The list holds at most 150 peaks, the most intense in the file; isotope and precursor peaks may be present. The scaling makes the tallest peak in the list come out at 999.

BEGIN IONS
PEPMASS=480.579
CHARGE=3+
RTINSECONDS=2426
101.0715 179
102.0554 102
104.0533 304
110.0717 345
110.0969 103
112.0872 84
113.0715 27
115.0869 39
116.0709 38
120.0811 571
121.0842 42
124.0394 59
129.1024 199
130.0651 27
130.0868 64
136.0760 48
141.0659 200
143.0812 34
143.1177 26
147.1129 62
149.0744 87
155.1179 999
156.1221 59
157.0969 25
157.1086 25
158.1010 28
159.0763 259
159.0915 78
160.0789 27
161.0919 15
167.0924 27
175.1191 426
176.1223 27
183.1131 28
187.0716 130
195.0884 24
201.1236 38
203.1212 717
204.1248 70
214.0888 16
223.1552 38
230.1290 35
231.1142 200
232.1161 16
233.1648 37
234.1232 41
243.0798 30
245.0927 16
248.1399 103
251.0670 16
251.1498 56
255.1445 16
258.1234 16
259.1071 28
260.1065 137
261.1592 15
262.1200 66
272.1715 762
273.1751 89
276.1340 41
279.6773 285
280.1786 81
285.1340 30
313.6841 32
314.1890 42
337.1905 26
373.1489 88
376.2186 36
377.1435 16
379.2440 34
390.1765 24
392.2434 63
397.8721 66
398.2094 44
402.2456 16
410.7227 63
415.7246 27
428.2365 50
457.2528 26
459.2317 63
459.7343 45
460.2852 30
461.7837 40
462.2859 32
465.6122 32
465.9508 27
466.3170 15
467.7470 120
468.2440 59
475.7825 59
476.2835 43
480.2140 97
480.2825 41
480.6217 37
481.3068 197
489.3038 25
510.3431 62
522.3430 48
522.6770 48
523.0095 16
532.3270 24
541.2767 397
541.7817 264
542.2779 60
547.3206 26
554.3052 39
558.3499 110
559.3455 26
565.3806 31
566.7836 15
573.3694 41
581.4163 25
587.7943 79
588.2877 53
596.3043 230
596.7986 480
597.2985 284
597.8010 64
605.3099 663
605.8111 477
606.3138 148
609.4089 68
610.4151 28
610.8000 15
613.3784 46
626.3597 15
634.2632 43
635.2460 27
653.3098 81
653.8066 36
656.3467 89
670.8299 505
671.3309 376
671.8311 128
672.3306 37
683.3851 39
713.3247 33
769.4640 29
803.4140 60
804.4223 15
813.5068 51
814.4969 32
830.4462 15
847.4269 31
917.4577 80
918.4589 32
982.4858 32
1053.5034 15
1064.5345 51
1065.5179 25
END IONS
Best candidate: VMQFNFDLNRR (99%)
Molecular formula: C63H98N20O17S | Calculated mass: 1438.7140 Da | Share of listed intensity explained: 55% | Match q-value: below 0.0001 | From protein: Lipoprotein (MXAN_5587, Q1D0U7) | Protein positions: 128-138 | Organism: Myxococcus xanthus | Precursor neutral mass: 1438.715 Da
Explained peaks: [(203.12, "a2"), (605.31, "y9(2+)"), (120.08, "F immonium"), (670.83, "y10(2+)"), (596.80, "y9-NH3(2+)"), (605.81, "y9(2+)+i"), (175.12, "y1"), (541.28, "y8(2+)"), (671.33, "y10(2+)+i"), (104.05, "M immonium"), (279.68, "y4(2+)"), (597.30, "y9-NH3(2+)+i"), (541.78, "y8(2+)+i"), (596.30, "y9-H2O(2+)"), (231.11, "b2"), (101.07, "Q immonium"), (606.31, "y9(2+)+2i"), (260.11, "internal MQ"), (671.83, "y10(2+)+2i"), (467.75, "y7(2+)"), (558.35, "y4"), (248.14, "internal QF-CO"), (656.35, "y5-NH3"), (112.09, "R-NH3 immonium"), (280.18, "y4(2+)+i"), (917.46, "y7-NH3"), (204.12, "a2+i"), (262.12, "internal FN"), (597.80, "y9-NH3(2+)+2i"), (410.72, "y6(2+)"), (459.23, "y7-NH3(2+)"), (803.41, "y6-NH3"), (468.24, "y7(2+)+i"), (1064.53, "y8-NH3"), (428.24, "y3-NH3"), (459.73, "y7-NH3(2+)+i"), (121.08, "F immonium+i"), (276.13, "internal QF"), (234.12, "internal FN-CO"), (672.33, "y10(2+)+3i"), (918.46, "y7-NH3+i"), (176.12, "y1+i"), (337.19, "y5(2+)"), (157.11, "y1-H2O"), (390.18, "internal QFN"), (377.14, "internal NFD"), (232.12, "b2+i"), (804.42, "y6-NH3+i")]

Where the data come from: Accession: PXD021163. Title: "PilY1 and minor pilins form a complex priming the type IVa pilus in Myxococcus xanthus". The sample derives from Myxococcus xanthus DK 1622. Conditions of this sample: strain: DK1622 derivative. Protein cleavage by trypsin. Instrument for these spectra: Q Exactive.